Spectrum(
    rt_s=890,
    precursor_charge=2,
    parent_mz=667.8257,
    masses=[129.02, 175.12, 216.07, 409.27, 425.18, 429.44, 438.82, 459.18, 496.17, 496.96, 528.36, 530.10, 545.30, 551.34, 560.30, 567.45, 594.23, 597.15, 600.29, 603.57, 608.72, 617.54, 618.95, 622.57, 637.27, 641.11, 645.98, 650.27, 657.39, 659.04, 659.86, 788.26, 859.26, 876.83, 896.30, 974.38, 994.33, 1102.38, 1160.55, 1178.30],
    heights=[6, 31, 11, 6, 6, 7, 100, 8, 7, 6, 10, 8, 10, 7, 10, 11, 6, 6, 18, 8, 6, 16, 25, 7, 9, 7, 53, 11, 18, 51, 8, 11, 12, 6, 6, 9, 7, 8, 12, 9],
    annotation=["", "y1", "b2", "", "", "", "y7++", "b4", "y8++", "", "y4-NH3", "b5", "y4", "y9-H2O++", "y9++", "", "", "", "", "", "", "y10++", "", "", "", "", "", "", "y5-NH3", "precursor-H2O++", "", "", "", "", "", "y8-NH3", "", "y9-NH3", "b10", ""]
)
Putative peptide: TNQDAMETLRR
Confidence: 0.99
Other contenders: none found
Modified residues: none
Calculated monoisotopic mass: 1333.6408 Da
Share of listed intensity explained: 55%
Backbone bonds with an ion: 7 of 10
Protein match: Partitioning defective 3 homolog (PARD3, Q8TEW0)
Taxon: Homo sapiens
Observed mass: 1333.637 Da
Order not shown by the fragments: M6-E7, T8-R10

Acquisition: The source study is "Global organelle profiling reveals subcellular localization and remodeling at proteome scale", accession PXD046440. Species in the dataset: Homo sapiens and Human coronavirus OC43. Digestion of the proteins employed trypsin. MS/MS on Orbitrap Fusion Lumos, fragmentation by HCD. Fragment masses are of low resolution, good to about 0.5 m/z.